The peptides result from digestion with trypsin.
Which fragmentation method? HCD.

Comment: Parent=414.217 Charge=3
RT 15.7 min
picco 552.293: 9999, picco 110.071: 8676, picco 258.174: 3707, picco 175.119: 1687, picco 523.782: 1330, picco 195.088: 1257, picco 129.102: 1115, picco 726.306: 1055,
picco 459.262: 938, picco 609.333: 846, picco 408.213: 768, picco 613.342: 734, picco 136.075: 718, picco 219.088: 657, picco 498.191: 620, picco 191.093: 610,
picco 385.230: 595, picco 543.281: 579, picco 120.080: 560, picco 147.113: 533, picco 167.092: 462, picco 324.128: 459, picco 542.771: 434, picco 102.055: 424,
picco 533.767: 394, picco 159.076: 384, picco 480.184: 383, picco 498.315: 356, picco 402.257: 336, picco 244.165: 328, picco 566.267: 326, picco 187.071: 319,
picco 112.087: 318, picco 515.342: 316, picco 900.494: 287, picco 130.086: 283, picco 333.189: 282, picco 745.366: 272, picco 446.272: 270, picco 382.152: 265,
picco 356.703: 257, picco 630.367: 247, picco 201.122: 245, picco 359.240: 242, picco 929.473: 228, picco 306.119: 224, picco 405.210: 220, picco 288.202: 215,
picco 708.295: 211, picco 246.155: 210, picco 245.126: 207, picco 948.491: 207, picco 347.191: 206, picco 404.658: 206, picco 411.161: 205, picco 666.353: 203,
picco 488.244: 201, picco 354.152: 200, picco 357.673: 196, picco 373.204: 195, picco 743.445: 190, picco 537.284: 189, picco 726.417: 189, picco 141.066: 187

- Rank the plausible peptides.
  HGESSLDIARR - 0.99

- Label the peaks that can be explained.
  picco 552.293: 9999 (y10^2), picco 110.071: 8676 (H immonium), picco 258.174: 3707 (y4^2), picco 175.119: 1687 (y1), picco 523.782: 1330 (y9^2), picco 195.088: 1257 (b2), picco 129.102: 1115 (unassigned), picco 726.306: 1055 (b7),
picco 459.262: 938 (y8^2), picco 609.333: 846 (unassigned), picco 408.213: 768 (parent-H2O^3), picco 613.342: 734 (y5-NH3), picco 136.075: 718 (unassigned), picco 219.088: 657 (unassigned), picco 498.191: 620 (b5), picco 191.093: 610 (unassigned),
picco 385.230: 595 (y3-NH3), picco 543.281: 579 (unassigned), picco 120.080: 560 (unassigned), picco 147.113: 533 (unassigned), picco 167.092: 462 (a2), picco 324.128: 459 (b3), picco 542.771: 434 (unassigned), picco 102.055: 424 (E immonium),
picco 533.767: 394 (b10^2), picco 159.076: 384 (int GE-CO), picco 480.184: 383 (b5-H2O), picco 498.315: 356 (y4-NH3), picco 402.257: 336 (y3), picco 244.165: 328 (unassigned), picco 566.267: 326 (unassigned), picco 187.071: 319 (int GE),
picco 112.087: 318 (R-NH3 immonium), picco 515.342: 316 (y4), picco 900.494: 287 (y8-NH3), picco 130.086: 283 (unassigned), picco 333.189: 282 (unassigned), picco 745.366: 272 (unassigned), picco 446.272: 270 (unassigned), picco 382.152: 265 (unassigned),
picco 356.703: 257 (unassigned), picco 630.367: 247 (y5), picco 201.122: 245 (int SL), picco 359.240: 242 (unassigned), picco 929.473: 228 (unassigned), picco 306.119: 224 (b3-H2O), picco 405.210: 220 (unassigned), picco 288.202: 215 (unassigned),
picco 708.295: 211 (b7-H2O), picco 246.155: 210 (unassigned), picco 245.126: 207 (unassigned), picco 948.491: 207 (unassigned), picco 347.191: 206 (unassigned), picco 404.658: 206 (unassigned), picco 411.161: 205 (b4), picco 666.353: 203 (unassigned),
picco 488.244: 201 (unassigned), picco 354.152: 200 (unassigned), picco 357.673: 196 (unassigned), picco 373.204: 195 (unassigned), picco 743.445: 190 (y6), picco 537.284: 189 (unassigned), picco 726.417: 189 (unassigned), picco 141.066: 187 (unassigned)

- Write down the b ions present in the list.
  b2, b3, b4, b5, b7 and b10.

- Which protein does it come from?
  Ankyrin repeat domain-containing protein 22 (ANKRD22, Q5VYY1), residues 167 to 177.